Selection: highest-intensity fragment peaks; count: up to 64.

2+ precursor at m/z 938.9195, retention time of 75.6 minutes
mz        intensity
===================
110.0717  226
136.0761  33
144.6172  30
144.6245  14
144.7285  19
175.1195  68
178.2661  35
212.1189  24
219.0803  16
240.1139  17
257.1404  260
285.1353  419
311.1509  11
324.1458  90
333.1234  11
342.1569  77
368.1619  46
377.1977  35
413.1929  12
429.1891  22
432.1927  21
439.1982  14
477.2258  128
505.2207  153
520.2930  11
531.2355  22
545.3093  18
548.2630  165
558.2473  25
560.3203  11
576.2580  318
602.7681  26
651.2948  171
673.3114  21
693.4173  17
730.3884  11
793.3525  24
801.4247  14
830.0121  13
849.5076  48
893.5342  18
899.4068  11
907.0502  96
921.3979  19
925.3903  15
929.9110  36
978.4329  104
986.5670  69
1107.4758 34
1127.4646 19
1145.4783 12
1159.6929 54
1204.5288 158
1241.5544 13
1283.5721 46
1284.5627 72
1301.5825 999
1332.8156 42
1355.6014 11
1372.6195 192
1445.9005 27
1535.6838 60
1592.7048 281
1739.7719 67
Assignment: HFGYAPPEGQSEAEMAR
Reliability: 0.99
Molecular formula: C81H117N23O27S | Intensity explained: 85% | Bonds covered: 11 of 16
Peak identities: H immonium = 110.07, Y immonium = 136.08, y1 = 175.12, a2 = 257.14, b2 = 285.14, b3-H2O = 324.15, b3 = 342.16, int. FGY = 368.16, y3 = 377.20, int. FGYA = 439.20, a4 = 477.23, b4 = 505.22, a5 = 548.26, b5-H2O = 558.25, b5 = 576.26, y11^2 = 602.77, y12^2 = 651.29, b6 = 673.31, y7 = 793.35, b8 = 899.41, p-H2O^2 = 929.91, y9 = 978.43, y10 = 1107.48, y11 = 1204.53, y12-H2O = 1283.57, y12-NH3 = 1284.56, y12 = 1301.58, y13-NH3 = 1355.60, y13 = 1372.62, y14 = 1535.68, y15 = 1592.70, y16 = 1739.77

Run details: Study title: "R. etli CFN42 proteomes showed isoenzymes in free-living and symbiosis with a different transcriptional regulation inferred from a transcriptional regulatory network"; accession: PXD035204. Derived from Rhizobium etli CFN 42. Comparative proteomics of Rhizobium etli CFN42 grown free-living for 6 h in ammonium-succinate minimal medium versus bacteroids isolated from Phaseolus vulgaris nodules at 18 days post-inoculation. Protein profiles were used to identify condition-specific isoenzymes and to infer transcriptional regulatory networks for each state. Experimental condition: strain: CFN42; material: free-living cells; setting: free-living culture; time: 6 h growth; medium: minimal medium with ammonium chloride and succinate. Cleaved with trypsin. The peptide ions were fragmented by HCD; the mass spectrometer was LTQ.